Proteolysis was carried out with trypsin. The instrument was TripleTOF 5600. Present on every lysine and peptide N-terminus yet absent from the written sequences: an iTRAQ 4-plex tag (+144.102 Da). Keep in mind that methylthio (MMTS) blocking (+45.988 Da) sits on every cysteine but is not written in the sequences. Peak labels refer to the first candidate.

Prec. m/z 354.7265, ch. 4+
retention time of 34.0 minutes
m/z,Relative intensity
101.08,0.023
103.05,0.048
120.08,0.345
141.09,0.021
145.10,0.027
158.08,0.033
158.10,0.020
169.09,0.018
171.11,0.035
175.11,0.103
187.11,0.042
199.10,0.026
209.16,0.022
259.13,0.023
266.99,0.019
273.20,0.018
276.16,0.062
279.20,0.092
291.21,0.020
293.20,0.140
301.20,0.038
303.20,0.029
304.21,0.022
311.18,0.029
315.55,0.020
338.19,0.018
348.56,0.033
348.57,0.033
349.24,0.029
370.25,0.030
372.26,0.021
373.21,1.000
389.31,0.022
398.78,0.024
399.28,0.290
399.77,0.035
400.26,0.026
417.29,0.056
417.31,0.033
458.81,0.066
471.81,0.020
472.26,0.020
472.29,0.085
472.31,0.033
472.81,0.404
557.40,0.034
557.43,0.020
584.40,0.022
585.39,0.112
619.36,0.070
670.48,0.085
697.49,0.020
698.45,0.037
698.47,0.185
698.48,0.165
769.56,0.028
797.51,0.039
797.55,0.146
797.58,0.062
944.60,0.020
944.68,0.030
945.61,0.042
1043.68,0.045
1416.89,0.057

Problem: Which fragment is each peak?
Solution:
m/z 373.21: y(3) +PTR
m/z 472.29: y(4) +V
m/z 619.36: y(5) +F
m/z 417.31: b(1) +K
m/z 209.16: b(1)++
m/z 585.39: b(3) +PA
m/z 293.20: b(3)++
m/z 698.48: b(4) +I
m/z 797.55: b(5) +V
m/z 399.28: b(5)++
m/z 944.60: b(6) +F
m/z 472.81: b(6)++
m/z 1043.68: b(7) +V
m/z 389.31: a(1)
m/z 557.40: a(3)
m/z 670.48: a(4)

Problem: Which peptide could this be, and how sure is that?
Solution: KPAIVFVPTR - 99%

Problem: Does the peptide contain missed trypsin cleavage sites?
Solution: None.

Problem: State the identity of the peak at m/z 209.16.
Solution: That's b(1)++ at m/z 209.16, in other words the first residue (K), charge 2+.

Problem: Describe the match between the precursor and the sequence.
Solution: The error is -9.5 ppm relative to the theoretical m/z of 354.7299.

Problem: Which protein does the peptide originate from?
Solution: DExH-box ATP-dependent RNA helicase DExH12 (BRR2A, Q9SYP1), residues 1583 to 1592; the same sequence is also encoded elsewhere (other genes: 8).